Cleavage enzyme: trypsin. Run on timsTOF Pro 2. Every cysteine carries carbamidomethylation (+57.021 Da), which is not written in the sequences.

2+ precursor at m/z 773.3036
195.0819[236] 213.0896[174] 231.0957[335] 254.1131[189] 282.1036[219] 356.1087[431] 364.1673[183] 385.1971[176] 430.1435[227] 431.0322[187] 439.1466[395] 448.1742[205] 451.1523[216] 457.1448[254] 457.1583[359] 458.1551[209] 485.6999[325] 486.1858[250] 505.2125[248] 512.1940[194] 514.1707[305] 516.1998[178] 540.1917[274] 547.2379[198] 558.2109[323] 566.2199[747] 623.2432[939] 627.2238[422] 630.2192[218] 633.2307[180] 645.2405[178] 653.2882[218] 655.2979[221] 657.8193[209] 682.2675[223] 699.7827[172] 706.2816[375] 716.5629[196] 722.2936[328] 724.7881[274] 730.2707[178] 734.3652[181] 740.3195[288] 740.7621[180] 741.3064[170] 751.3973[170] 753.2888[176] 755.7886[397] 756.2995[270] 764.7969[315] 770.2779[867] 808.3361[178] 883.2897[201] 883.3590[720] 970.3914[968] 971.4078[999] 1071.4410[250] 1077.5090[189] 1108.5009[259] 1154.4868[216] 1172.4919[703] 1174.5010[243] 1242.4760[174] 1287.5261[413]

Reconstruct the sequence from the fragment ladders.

For the precursor at m/z 773.3036 in charge state 2+, the neutral mass is 1544.593 Da.

From a start of water plus a proton (19.018), the y ions read from the C-terminal end:
y(n) 364.1673: +345.1495 = a gap of unknown composition
y(n) 566.2199: +202.0526 = a gap, perhaps D + S
y(n) 623.2432: +57.0233 = G
y(n) 770.2779: +147.0347 = M(+15.99)
y(n) 883.3590: +113.0811 = L/I
y(n) 970.3914: +87.0324 = S
y(n) 1071.4410: +101.0496 = T
y(n) 1172.4919: +101.0509 = T
y(n) 1287.5261: +115.0342 = D
Subtracting the last y ion from MH+: 258.07 = a mass that would fit E + E

These steps get as far as [gap 258.07]DTTSLM(+15.99)G[gap 202.0526][gap 345.1495], leaving the gaps open. L stands for leucine or isoleucine, which have the same mass.

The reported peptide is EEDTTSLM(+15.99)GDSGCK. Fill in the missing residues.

258.07: EE, 258.085 by calculation
202.0526: DS, 202.059 by calculation
345.1495: GC(+57.02)K, 345.147 by calculation
Total: 1544.597 Da calculated, 1544.593 Da from the precursor.

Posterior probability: 99%
Matched peaks: [(970.3914, "y9"), (623.2432, "y6"), (770.2779, "y7"), (566.2199, "y5"), (883.3590, "y8"), (1172.4919, "y11"), (356.1087, "b3-H2O"), (1287.5261, "y12"), (706.2816, "y7-CH4SO"), (457.1583, "b4-H2O"), (231.0957, "a2"), (485.6999, "y9^2+"), (558.2109, "b5-H2O"), (764.7969, "p-NH3^2+"), (1071.4410, "y10"), (1154.4868, "y11-H2O"), (364.1673, "y3"), (645.2405, "b6-H2O"), (699.7827, "y13-H2O^2+"), (741.3064, "p-CH4SO^2+")]